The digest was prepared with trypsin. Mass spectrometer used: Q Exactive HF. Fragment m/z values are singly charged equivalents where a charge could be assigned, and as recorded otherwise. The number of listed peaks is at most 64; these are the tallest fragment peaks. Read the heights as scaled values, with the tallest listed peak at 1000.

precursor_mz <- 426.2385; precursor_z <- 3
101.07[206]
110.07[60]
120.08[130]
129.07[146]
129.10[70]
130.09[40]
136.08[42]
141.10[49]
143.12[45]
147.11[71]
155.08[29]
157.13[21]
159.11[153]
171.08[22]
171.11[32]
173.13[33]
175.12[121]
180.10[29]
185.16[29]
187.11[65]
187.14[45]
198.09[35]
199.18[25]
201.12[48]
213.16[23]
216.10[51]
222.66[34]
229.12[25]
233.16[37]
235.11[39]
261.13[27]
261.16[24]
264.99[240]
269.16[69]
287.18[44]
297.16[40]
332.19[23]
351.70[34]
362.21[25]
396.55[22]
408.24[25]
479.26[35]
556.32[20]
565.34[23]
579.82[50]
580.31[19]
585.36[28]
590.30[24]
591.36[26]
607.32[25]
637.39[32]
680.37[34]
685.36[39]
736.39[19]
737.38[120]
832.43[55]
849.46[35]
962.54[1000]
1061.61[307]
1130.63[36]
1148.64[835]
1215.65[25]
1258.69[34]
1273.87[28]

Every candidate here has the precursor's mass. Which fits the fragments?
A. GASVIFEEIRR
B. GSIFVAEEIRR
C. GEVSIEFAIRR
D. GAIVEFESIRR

Option: A; peptide: GASVIFEEIRR. Count the b and y ions that match: 10 for A, 4 for B, 2 for C and 4 for D.

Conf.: 0.99
Peak assignments:
ion	m/z
a2	101.07
imm F	120.08
b2	129.07
int(SV-CO)	159.11
y1	175.12
int(VI-CO)	185.16
int(SV)	187.11
b3-H2O	198.09
int(VI)	213.16
b3	216.10
y3++	222.66
int(IF-CO)	233.16
int(IF)	261.16
y4++	287.18
b4-H2O	297.16
y5++	351.70
y4-NH3	556.32
y5-NH3	685.36
y6-NH3	832.43
y6	849.46
y7	962.54
y8	1061.61
y9-H2O	1130.63
y9	1148.64